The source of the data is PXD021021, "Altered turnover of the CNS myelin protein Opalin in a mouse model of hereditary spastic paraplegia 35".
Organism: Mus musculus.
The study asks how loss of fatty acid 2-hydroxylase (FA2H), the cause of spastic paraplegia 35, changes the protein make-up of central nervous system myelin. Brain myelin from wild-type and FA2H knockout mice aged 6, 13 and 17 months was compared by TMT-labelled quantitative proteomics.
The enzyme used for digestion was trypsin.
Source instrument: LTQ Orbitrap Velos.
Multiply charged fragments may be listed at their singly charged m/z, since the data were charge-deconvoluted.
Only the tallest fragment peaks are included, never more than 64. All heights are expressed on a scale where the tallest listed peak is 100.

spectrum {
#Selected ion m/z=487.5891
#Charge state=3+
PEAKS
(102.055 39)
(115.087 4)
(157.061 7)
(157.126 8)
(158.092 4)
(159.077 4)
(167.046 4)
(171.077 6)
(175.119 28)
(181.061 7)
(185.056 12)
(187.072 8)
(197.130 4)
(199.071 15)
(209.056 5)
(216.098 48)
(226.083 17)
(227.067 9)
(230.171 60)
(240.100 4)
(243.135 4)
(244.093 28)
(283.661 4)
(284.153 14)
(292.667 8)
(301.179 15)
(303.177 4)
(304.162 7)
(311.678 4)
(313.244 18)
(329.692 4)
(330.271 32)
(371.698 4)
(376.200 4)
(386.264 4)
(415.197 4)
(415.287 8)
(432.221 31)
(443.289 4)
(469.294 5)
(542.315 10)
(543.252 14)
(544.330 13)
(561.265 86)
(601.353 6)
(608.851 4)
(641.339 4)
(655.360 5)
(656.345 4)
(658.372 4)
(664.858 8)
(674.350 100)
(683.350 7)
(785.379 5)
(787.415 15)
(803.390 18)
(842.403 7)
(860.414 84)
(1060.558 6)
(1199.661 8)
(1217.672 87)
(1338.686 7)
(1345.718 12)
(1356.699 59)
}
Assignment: NEK(tmt)GEIEQER
P(correct): 0.99
PTMs: a TMT 6/10/11-plex tag on K3
Molecular formula: C57[13C]4H102N17[15N]O23
Theoretical neutral mass: 1459.7470 Da
Precursor mass error: -1.0 ppm
Explained intensity: 73%
Cleavages seen: 8 of 9
Precursor neutral mass: 1459.745 Da
Order taken from the database: N1-E2
Ions assigned: y1 175.119; y2 304.162; y3 432.221; y4 561.265; y5 674.350; y6 803.390; y7 860.414; y8 1217.672; b2 244.093; b3 601.353; b3++ 301.179; b4 658.372; b4++ 329.692; b5 787.415; y1-NH3 158.092; y3-NH3 415.197; y4-H2O 543.252; y6-H2O 785.379; y7-H2O 842.403; y8-H2O 1199.661; y9-H2O++ 664.858; b2-H2O 226.083; b2-NH3 227.067; b3-NH3++ 292.667; a2 216.098; int(GE-CO) 159.077; int(GE) 187.072; int(EI) 243.135; int(K(tmt)G) 415.287; int(EK(tmt)G) 544.330; imm(E) 102.055; cleaved tag 230.171